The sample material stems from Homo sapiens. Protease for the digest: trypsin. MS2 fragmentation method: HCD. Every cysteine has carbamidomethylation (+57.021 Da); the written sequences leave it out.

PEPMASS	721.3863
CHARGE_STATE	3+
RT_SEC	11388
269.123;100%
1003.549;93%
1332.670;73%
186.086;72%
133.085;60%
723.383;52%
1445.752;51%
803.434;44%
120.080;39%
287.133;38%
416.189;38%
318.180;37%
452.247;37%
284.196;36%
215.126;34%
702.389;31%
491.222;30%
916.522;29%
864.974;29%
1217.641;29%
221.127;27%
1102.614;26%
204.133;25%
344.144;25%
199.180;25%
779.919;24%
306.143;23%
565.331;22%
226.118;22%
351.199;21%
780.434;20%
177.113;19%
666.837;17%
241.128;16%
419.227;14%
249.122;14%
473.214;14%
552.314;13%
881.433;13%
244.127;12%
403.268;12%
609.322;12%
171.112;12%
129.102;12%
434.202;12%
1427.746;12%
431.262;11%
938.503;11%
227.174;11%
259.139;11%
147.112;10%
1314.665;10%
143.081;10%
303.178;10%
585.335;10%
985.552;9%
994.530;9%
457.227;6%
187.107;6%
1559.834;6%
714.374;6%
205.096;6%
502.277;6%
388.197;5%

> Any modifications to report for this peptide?
Yes, this peptide carries carbamylation on the N-terminus.

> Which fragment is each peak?
269.123 b3-H2O, 1003.549 y9, 1332.670 y12, 186.086 b2, 723.383 y13++, 1445.752 y13, 803.434 y7, 120.080 F immonium, 287.133 b3, 416.189 b4-H2O, 318.180 FGL internal, 452.247 y4, 284.196 GLI internal, 702.389 y6, 491.222 b5, 916.522 y8, 864.974 y16++, 1217.641 y11, 221.127 TF-CO internal, 1102.614 y10, 204.133 y2, 344.144 LDD internal, 199.180 LI-CO internal, 779.919 y14++, 306.143 TFG internal, 565.331 y5, 351.199 y3, 666.837 y12++, 419.227 TFGL internal, 249.122 TF internal, 473.214 b5-H2O, 609.322 y11++, 171.112 GL internal, 129.102 y1-H2O, 434.202 b4, 1427.746 y13-H2O, 431.262 FGLI internal, 938.503 y17++, 227.174 LI internal, 259.139 a3, 147.112 y1, 1314.665 y12-H2O, 985.552 y9-H2O, 457.227 ILDD internal, 187.107 y2-NH3, 714.374 y13-H2O++, 205.096 FG internal, 502.277 y9++

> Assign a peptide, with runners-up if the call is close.
(+43.01)-AATFGLILDDVSLTHLTFGK, very high

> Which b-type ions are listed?
b2, b3, b4 and b5.